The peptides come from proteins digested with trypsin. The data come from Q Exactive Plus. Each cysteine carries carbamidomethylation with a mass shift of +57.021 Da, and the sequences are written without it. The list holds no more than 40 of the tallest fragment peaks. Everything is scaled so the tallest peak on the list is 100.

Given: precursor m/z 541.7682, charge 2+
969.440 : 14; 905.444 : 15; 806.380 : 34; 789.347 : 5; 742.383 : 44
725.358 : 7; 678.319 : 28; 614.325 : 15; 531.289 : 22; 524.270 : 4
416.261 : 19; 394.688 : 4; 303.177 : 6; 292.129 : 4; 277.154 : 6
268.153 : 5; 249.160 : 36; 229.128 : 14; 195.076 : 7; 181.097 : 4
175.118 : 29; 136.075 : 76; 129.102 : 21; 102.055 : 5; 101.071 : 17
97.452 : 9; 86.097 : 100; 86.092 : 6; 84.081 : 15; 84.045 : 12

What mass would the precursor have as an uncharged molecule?
1081.522 Da = 2 × (m/z − 1.00728).

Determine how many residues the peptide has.
It has 8 residues.

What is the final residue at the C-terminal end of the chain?
Arginine, symbol R.

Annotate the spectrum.
175.118 → y1 +R
303.177 → y2 +Q
416.261 → y3 +I
531.289 → y4 +D
678.319 → y5 +M(+15.99)
806.380 → y6 +Q
969.440 → y7 +Y
277.154 → b2 +IY
614.325 → y5-CH4SO
742.383 → y6-CH4SO
789.347 → y6-NH3
394.688 → y6-H2O²⁺
905.444 → y7-CH4SO
249.160 → a2
292.129 → int(YQ)
84.045 → imm(Q-NH3)
86.097 → imm(L/I)
101.071 → imm(Q)
136.075 → imm(Y)

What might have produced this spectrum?
  IYQM(+15.99)DIQR	99%

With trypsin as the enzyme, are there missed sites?
No missed cleavages.

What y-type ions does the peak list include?
y1, y2, y3, y4, y5, y6 and y7.